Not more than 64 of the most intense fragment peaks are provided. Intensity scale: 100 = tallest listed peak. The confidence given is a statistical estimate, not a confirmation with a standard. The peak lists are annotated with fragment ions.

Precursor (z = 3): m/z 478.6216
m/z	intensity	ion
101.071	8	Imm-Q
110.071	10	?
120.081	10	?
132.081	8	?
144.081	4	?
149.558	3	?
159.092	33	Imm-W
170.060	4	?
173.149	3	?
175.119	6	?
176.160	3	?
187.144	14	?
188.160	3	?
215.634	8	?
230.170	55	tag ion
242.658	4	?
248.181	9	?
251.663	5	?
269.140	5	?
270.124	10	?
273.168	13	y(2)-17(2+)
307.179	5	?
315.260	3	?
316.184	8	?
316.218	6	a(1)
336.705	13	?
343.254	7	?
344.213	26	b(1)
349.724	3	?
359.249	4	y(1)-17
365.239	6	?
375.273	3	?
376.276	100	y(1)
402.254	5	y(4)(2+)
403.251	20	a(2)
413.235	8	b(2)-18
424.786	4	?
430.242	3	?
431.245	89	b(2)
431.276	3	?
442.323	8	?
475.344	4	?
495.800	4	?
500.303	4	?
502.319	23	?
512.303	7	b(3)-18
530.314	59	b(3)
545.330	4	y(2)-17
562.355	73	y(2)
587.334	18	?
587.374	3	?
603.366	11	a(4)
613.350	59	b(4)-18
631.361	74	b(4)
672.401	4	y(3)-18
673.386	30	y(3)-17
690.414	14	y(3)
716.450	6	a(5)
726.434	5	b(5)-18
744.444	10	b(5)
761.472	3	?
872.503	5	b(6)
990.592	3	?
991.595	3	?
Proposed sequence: (+229.16)-NSVTLQWK(+229.16)
Probability: 99%
Could also be: none found
Mods: a TMT 6/10/11-plex tag on the N-terminus and a TMT 6/10/11-plex tag on K8
Formula: C60[13C]8H110N14[15N]2O17
Mass error: -1.0 ppm
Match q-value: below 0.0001
Neutral mass: 1432.843 Da

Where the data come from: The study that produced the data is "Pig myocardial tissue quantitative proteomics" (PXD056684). Species sampled: Sus scrofa domesticus. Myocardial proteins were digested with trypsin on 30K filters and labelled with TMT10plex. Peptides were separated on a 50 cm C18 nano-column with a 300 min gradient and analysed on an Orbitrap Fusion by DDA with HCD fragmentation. Sample conditions: strain: Large White; material: myocardial tissue. The proteins underwent trypsin digestion. Note that the data were acquired on Orbitrap Fusion with HCD fragmentation.